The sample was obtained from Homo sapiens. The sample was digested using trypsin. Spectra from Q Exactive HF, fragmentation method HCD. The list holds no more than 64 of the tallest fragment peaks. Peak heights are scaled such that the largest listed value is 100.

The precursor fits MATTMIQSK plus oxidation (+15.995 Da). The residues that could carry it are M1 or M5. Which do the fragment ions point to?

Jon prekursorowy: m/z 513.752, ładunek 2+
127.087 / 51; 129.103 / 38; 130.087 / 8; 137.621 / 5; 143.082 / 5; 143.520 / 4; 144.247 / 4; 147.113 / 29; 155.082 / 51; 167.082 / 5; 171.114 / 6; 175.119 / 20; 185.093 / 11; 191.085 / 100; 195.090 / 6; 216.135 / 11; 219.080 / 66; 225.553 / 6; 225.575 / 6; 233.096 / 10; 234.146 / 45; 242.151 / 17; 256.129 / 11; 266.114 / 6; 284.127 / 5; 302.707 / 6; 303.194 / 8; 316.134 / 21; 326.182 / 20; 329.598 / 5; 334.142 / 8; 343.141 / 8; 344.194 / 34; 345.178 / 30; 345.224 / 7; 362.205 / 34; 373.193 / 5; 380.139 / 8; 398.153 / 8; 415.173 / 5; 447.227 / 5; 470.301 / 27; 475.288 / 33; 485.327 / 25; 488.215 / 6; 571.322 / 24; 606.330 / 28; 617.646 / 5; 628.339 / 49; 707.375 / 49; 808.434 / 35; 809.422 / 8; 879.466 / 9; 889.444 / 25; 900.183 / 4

b2 at 219.080, y5 at 606.330 and y6 at 707.375 can be explained by M1 but not by M5. The modified site is M1, giving M[Oxidation]ATTMIQSK.

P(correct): 99%
Marked peaks: [(129.103, "y1-H2O"), (130.087, "y1-NH3"), (147.113, "y1"), (155.082, "b2-CH4SO"), (191.085, "a2"), (216.135, "y2-H2O"), (219.080, "b2"), (233.096, "internal TM"), (234.146, "y2"), (242.151, "internal IQ"), (256.129, "b3-CH4SO"), (316.134, "internal TTM-H2O"), (334.142, "internal TTM"), (344.194, "y3-H2O"), (345.178, "y3-NH3"), (362.205, "y3"), (373.193, "internal MIQ"), (447.227, "internal TTMI"), (475.288, "y4"), (606.330, "y5"), (707.375, "y6"), (879.466, "y8")]